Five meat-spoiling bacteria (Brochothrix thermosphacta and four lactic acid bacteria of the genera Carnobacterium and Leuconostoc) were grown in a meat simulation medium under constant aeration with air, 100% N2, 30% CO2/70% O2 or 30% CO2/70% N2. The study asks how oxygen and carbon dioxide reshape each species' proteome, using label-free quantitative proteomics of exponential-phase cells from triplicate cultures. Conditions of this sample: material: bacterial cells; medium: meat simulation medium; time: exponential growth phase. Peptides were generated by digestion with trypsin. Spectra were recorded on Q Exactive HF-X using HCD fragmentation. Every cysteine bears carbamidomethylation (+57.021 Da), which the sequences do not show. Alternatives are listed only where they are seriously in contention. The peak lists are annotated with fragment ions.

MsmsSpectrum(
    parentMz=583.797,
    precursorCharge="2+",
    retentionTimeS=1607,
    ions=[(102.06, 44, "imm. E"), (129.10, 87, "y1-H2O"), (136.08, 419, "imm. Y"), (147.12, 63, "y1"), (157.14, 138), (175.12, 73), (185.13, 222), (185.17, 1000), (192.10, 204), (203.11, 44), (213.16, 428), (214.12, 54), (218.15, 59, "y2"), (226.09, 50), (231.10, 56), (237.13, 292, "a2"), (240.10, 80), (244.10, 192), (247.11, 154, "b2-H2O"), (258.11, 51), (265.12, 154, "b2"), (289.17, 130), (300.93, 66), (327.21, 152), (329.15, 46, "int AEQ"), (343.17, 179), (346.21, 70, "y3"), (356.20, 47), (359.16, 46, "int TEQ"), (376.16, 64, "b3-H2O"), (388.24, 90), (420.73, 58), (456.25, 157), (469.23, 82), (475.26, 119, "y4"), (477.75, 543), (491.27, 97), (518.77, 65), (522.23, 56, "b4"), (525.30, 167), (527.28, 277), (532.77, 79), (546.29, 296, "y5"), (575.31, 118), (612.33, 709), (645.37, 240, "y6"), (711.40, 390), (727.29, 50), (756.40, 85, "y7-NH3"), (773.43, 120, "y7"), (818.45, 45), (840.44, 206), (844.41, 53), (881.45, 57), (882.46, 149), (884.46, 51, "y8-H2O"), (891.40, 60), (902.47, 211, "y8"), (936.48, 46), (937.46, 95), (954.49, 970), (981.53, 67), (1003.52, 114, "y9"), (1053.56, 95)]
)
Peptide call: YTEQVAEQAK
Certainty: very high, 99%
Explained intensity: 26%
Bonds covered: 9 of 9
From protein: Xaa-Pro peptidase family protein (RAK27_06660, A0AAW9JXH0)
Protein positions: 55-64
Protein's organism: Carnobacterium maltaromaticum
Observed mass: 1165.579 Da
Residues the ladder does not order: none